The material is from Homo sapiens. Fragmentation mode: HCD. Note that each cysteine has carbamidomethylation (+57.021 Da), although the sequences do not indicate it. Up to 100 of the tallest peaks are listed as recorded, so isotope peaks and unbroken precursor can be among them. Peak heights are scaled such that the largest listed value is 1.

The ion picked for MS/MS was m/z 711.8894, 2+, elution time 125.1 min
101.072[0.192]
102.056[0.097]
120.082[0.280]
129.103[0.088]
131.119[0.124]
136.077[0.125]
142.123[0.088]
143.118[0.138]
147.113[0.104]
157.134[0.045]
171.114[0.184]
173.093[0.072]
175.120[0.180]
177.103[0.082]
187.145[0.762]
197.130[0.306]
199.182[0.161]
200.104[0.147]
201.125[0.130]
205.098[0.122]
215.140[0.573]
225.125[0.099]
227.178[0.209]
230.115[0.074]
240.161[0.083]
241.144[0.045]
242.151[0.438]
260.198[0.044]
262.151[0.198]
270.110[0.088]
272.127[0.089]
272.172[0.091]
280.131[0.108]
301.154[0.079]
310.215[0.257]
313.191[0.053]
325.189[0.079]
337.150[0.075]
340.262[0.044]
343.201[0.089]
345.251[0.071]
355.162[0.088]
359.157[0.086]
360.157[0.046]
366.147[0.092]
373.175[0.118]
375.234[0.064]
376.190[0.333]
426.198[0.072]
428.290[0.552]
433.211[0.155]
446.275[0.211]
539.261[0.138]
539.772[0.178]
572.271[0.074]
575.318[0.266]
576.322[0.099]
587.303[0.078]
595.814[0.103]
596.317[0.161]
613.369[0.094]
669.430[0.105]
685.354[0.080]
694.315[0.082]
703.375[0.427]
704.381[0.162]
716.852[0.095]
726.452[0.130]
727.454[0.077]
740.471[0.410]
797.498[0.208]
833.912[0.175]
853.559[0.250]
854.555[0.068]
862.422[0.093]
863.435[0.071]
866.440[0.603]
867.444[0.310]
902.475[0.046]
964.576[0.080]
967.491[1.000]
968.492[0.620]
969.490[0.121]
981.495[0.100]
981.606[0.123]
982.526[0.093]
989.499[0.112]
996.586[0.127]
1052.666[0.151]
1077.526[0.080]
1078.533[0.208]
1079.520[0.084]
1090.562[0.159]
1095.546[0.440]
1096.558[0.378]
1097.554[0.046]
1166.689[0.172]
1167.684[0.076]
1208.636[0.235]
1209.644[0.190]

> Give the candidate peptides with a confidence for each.
LTLQTYQEALSR
Confidence in the match: 99%
Next best: -

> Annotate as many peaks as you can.
175.120 y1, 262.151 y2, 375.234 y3, 446.275 y4, 575.318 y5, 703.375 y6, 866.440 y7, 967.491 y8, 1095.546 y9, 1208.636 y10, 215.140 b2, 1077.526 y9-H2O, 1078.533 y9-NH3, 539.772 y9-NH3++, 595.814 y10-H2O++, 596.317 y10-NH3++, 197.130 b2-H2O, 310.215 b3-H2O, 187.145 a2, 201.125 int(LS), 230.115 int(QT), 242.151 int(LQ), 325.189 int(TLQ-H2O), 343.201 int(TLQ), 101.072 imm(Q), 102.056 imm(E), 136.077 imm(Y), 576.322 y5 M+1, 704.381 y6 M+1, 867.444 y7 M+1, 968.492 y8 M+1, 969.490 y8 M+2, 1096.558 y9 M+1, 1097.554 y9 M+2, 1209.644 y10 M+1